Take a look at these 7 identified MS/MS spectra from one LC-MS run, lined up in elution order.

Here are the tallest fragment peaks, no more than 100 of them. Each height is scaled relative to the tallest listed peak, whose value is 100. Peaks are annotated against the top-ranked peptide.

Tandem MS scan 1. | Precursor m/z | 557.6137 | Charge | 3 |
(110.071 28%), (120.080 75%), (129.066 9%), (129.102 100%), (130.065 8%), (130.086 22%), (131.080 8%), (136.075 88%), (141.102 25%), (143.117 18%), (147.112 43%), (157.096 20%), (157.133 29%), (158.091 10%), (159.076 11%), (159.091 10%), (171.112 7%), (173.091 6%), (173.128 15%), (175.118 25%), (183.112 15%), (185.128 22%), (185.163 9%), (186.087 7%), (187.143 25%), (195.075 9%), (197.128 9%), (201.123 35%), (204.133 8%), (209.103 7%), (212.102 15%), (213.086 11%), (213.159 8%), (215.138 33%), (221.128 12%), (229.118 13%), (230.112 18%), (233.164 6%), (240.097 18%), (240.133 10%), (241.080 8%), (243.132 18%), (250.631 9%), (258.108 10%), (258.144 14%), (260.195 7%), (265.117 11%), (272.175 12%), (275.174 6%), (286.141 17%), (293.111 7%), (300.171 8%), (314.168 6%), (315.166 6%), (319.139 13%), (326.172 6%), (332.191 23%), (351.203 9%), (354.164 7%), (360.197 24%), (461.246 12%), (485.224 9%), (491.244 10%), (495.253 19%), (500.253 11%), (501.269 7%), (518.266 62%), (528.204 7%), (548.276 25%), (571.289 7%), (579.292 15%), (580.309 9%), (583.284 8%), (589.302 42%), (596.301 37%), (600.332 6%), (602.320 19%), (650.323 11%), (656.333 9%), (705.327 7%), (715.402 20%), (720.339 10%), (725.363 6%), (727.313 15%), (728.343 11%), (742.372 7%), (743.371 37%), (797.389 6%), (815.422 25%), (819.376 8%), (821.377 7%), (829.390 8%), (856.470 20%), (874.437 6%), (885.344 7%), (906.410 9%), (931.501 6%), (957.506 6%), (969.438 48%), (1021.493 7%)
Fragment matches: 110.07: immonium H | 120.08: immonium F | 158.09: y1-NH3 | 175.12: y1 | 186.09: internal-GAG | 212.10: internal-AGT-H2O | 215.14: a2 | 230.11: internal-AGT | 243.13: b2 | 250.63: y6-H2O(2+) | 286.14: internal-GDI | 314.17: b3 | 360.20: y4 | 461.25: y5 | 485.22: b9(2+) | 500.25: y6-H2O | 518.27: y6 | 571.29: y7-H2O | 579.29: b5 | 589.30: y7 | 650.32: b6 | 720.34: b15(2+) | 797.39: b7 | 874.44: y10 | 969.44: b9 | 1021.49: y11
Leading candidate: LEAQHAFGDIAGTGAGR [firm, 99%]
Molecular formula: C71H111N23O24
Bond coverage: 12 of 16
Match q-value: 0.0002

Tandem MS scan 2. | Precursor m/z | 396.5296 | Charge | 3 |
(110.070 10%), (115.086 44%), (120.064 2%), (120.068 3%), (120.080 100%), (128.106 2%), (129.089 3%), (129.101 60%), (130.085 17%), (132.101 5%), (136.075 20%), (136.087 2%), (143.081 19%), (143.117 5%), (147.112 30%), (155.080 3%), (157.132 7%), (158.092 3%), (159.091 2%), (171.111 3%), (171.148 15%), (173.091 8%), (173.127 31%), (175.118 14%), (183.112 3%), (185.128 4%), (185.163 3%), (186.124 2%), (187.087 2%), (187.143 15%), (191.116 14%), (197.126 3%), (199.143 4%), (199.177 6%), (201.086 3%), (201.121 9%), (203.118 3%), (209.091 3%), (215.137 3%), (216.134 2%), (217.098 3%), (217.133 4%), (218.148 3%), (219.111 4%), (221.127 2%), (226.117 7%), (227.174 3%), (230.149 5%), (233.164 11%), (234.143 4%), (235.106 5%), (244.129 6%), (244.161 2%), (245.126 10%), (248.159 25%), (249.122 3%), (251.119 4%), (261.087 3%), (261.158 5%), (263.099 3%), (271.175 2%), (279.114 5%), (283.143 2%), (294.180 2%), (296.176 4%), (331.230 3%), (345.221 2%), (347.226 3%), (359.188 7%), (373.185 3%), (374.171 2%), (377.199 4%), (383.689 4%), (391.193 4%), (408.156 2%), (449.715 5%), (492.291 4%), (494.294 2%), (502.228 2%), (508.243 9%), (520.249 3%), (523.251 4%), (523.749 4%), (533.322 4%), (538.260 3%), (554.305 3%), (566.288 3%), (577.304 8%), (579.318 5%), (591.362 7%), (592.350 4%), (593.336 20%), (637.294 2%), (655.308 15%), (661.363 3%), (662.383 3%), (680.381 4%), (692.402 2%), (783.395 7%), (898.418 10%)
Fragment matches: 115.09: a2 | 120.08: immonium F | 129.10: y1-H2O | 130.09: y1-NH3 | 143.08: b2 | 147.11: y1 | 230.15: y2-H2O | 248.16: y2 | 359.19: y3-H2O | 377.20: y3 | 383.69: y6-NH3(2+) | 391.19: internal-FDK | 408.16: internal-FME | 449.72: y7(2+) | 508.24: y4 | 523.25: y8(2+) | 523.75: y8(2+) 13C | 538.26: internal-FDKF | 637.29: y5-H2O | 655.31: y5 | 783.40: y6 | 898.42: y7
Leading candidate: AAFDKFMETK [firm, 99%]
Molecular formula: C54H82N12O16S
Bond coverage: 8 of 9
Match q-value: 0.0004

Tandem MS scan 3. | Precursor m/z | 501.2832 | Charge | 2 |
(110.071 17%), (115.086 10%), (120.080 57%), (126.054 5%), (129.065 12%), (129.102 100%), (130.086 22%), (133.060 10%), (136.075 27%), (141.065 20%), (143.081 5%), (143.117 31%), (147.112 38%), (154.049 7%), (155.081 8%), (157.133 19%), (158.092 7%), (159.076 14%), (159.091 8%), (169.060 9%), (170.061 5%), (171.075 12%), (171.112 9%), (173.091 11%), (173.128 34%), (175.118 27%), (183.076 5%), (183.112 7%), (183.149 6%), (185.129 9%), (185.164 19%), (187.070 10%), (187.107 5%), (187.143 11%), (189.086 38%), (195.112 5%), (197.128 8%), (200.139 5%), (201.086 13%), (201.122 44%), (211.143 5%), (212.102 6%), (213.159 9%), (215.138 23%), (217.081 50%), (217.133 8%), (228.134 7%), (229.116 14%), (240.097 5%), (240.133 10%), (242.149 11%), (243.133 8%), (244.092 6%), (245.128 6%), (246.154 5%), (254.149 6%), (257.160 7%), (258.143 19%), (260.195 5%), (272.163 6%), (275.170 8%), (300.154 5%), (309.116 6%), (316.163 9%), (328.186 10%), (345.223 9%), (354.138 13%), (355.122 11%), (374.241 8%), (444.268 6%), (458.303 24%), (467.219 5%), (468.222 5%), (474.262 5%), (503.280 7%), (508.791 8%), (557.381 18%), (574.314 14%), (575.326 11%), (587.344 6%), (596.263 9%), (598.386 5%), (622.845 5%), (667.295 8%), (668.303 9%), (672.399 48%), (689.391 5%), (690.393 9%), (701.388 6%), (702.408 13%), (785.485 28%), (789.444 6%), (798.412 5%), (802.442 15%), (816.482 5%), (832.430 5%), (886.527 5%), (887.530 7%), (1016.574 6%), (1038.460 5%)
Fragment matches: 158.09: y1-NH3 | 175.12: y1 | 189.09: a2 | 217.08: b2 | 246.15: y2 | 328.19: y6-NH3(2+) | 345.22: y3 | 458.30: y4 | 557.38: y5 | 672.40: y6 | 785.49: y7
Leading candidate: SEIDVIVAR [firm, 99%]
Molecular formula: C43H76N12O15
Bond coverage: 7 of 8
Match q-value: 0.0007
Probably mixed in: QGADIEALKAEVQK (3+), giving 147.11: y1 | 275.17: y2 | 374.24: y3 | 503.28: y4 | 574.31: y5 | 702.41: y6 | 886.53: y8

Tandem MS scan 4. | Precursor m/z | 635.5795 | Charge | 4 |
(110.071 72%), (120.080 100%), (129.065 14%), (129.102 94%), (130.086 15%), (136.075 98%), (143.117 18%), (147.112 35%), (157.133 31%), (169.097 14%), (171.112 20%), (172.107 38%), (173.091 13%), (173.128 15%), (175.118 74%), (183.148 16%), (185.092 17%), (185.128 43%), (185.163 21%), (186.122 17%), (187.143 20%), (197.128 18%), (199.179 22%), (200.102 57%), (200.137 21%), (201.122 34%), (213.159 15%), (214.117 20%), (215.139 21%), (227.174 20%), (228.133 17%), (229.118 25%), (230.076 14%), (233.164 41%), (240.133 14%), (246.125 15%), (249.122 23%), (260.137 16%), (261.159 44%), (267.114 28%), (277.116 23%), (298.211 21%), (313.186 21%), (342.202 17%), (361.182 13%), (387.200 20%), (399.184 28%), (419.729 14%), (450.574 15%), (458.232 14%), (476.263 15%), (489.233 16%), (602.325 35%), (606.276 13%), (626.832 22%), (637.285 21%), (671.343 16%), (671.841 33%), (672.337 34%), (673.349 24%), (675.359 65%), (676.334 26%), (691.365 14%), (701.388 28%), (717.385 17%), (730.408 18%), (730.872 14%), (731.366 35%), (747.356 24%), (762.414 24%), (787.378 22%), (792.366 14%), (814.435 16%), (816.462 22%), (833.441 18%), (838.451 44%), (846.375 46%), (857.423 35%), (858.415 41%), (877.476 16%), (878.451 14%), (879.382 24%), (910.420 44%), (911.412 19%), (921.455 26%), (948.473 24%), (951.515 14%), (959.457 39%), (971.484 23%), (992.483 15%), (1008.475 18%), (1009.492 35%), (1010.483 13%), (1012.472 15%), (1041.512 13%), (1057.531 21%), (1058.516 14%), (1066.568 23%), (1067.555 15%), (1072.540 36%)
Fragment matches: 110.07: immonium H | 120.08: b2-H2O(2+) | 175.12: y1 | 240.13: b2-NH3 | 361.18: y3 | 399.18: internal-PSVD | 419.73: y7(2+) | 450.57: y12(3+) | 476.26: y8(2+) | 489.23: y4 | 602.33: y5 | 626.83: y11(2+) | 675.36: y12(2+) | 691.37: b6 | 701.39: y6 | 730.87: y13-NH3(2+) | 762.41: b7 | 833.44: b8 | 838.45: y7 | 948.47: b9 | 951.52: y8 | 1010.48: y19-NH3(2+) | 1066.57: y9
Leading candidate: KQVFSTAADNQPSVDIHVLQGER [firm, 99%]
Molecular formula: C109H175N33O37
Bond coverage: 14 of 22
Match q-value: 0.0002

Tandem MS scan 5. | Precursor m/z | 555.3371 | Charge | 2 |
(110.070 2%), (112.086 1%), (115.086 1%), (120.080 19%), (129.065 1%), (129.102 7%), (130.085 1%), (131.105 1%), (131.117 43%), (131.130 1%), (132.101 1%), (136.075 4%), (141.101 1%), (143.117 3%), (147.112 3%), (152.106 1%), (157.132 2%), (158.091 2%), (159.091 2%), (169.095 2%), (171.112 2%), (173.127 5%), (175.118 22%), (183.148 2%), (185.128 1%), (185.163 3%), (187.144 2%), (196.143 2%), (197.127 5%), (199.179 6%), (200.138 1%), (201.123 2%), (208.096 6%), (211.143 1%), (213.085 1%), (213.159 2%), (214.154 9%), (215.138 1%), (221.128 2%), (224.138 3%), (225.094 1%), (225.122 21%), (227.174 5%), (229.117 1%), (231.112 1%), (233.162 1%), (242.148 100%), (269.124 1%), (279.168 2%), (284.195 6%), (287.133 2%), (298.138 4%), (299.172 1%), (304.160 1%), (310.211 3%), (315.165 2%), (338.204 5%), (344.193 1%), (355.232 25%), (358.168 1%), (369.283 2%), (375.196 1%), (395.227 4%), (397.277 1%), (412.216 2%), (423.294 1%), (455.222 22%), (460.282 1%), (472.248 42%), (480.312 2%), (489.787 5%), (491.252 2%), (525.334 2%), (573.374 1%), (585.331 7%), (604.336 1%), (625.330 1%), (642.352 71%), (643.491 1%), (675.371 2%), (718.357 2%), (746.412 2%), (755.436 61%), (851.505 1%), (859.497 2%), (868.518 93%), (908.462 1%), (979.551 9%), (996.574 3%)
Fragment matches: 112.09: immonium R-NH3 | 141.10: internal-PA-CO | 143.12: internal-LG-CO | 158.09: y1-NH3 | 169.10: internal-PA | 171.11: internal-LG | 175.12: y1 | 183.15: internal-IP-CO | 199.18: internal-LL-CO | 211.14: internal-IP | 214.15: a2 | 224.14: b2-H2O | 225.12: b2-NH3 | 227.17: internal-LL | 242.15: b2 | 284.20: internal-LLG | 287.13: y2-NH3 | 298.14: internal-PAE | 304.16: y2 | 338.20: b3-NH3 | 355.23: b3 | 358.17: y3-NH3 | 375.20: y3 | 397.28: internal-LLGI | 455.22: y4-NH3 | 472.25: y4 | 489.79: y9-H2O(2+) | 525.33: b5 | 585.33: y5 | 625.33: y6-NH3 | 642.35: y6 | 755.44: y7 | 868.52: y8 | 979.55: y9-NH3 | 996.57: y9
Leading candidate: LQLLGIPAER [firm, 99%]
Molecular formula: C50H88N14O14
Bond coverage: 9 of 9
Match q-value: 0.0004

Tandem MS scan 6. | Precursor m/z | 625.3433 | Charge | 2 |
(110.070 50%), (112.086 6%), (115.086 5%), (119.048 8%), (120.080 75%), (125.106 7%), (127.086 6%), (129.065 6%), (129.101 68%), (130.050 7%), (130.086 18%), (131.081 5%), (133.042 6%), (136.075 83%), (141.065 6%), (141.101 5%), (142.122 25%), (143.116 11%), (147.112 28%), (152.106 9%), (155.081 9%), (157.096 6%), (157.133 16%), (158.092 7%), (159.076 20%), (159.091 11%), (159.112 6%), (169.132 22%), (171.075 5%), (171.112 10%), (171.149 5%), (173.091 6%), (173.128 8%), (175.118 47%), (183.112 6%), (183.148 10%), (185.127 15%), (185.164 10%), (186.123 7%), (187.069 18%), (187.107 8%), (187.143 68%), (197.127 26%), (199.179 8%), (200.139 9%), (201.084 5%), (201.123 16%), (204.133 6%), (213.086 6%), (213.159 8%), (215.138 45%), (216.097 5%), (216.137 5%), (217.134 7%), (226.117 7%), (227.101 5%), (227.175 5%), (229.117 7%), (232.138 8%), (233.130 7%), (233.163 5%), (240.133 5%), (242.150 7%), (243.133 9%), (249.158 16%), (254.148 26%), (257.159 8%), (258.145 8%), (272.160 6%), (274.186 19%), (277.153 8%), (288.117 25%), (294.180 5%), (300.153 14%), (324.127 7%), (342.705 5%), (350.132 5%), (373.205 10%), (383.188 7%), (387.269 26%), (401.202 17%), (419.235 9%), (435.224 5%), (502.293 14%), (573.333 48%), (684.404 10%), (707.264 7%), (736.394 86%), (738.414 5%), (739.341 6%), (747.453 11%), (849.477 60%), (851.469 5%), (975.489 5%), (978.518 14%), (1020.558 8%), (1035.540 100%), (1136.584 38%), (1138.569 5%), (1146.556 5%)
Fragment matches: 112.09: immonium R-NH3 | 131.08: internal-TG-CO | 136.08: immonium Y | 141.07: internal-TG-H2O | 158.09: y1-NH3 | 159.08: internal-TG | 175.12: y1 | 185.16: internal-LV-CO | 187.07: internal-GE | 187.14: a2 | 197.13: b2-H2O | 201.12: internal-DL-CO | 213.16: internal-LV | 215.14: b2 | 229.12: internal-DL | 243.13: internal-EL | 249.16: internal-LY-CO | 254.15: b3-H2O | 257.16: y2-NH3 | 272.16: b3 | 274.19: y2 | 277.15: internal-LY | 288.12: internal-TGE | 300.15: internal-GEL | 350.13: internal-YAD | 373.21: a4 | 383.19: b4-H2O | 387.27: y3 | 401.20: b4 | 502.29: y4 | 573.33: y5 | 736.39: y6 | 849.48: y7 | 978.52: y8 | 1035.54: y9 | 1136.58: y10
Leading candidate: LTGELYADLVR [firm, 99%]
Molecular formula: C56H92N14O18
Bond coverage: 10 of 10
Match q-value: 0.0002

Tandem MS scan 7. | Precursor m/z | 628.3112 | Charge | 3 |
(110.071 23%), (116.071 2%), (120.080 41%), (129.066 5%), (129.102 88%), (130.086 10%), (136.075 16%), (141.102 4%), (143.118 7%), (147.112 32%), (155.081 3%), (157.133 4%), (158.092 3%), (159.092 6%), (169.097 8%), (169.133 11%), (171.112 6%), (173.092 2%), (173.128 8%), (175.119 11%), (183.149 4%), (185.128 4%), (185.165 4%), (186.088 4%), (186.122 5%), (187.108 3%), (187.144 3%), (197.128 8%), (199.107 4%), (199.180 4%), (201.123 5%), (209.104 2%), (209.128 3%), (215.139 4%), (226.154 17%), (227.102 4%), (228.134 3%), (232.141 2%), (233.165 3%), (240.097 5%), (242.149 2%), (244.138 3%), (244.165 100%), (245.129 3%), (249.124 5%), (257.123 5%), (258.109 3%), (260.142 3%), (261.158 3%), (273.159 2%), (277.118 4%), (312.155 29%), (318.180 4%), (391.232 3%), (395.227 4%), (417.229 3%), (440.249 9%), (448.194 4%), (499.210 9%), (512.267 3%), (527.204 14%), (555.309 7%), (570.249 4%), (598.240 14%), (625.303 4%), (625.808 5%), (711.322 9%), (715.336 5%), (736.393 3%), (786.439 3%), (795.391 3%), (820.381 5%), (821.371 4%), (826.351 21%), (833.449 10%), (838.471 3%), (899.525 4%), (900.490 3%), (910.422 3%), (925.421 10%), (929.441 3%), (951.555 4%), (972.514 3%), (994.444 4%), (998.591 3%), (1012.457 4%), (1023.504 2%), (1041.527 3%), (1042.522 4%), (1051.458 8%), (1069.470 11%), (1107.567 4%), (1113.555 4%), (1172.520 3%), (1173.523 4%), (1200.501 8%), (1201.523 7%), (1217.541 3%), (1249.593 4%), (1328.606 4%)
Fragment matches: 110.07: immonium H | 120.08: immonium F | 129.10: y1-H2O | 130.09: y1-NH3 | 147.11: y1 | 157.13: internal-AL-CO | 169.10: internal-VS-H2O | 169.13: internal-PV-CO | 185.13: internal-AL | 187.11: internal-VS | 197.13: internal-PV | 209.10: internal-HA | 226.15: y2-H2O | 244.17: y2 | 260.14: internal-MK | 312.16: internal-PVD | 440.25: y4-H2O | 499.21: a4 | 527.20: b4 | 555.31: y5 | 570.25: a5 | 598.24: b5 | 711.32: b6 | 820.38: b15(2+) | 826.35: b7 | 925.42: b8 | 994.44: b9-H2O | 1012.46: b9 | 1051.46: b10-H2O | 1069.47: b10 | 1172.52: a11 | 1173.52: a11 13C | 1200.50: b11 | 1328.61: b12
Leading candidate: [Gln->pyro-Glu]-QFMHALDVSGMKPVDPK [firm, 99%]
Molecular formula: C84H131N21O24S2
Bond coverage: 11 of 16
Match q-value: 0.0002
Probably mixed in: EQIIFPEIDYDKVDR (3+), giving 175.12: y1 | 258.11: b2 | 795.39: y6 | 910.42: y7 | 1023.50: y8 | 1249.59: y10

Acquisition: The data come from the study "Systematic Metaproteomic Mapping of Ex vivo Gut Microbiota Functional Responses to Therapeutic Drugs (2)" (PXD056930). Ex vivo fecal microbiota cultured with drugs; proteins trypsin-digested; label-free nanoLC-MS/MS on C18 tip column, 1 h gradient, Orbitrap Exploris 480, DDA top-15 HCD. Experimental condition: organism: human gut metagenome; material: feces (ex vivo cultured gut microbiota). Proteolysis: trypsin. Data were collected with HCD fragmentation on Orbitrap Exploris 480.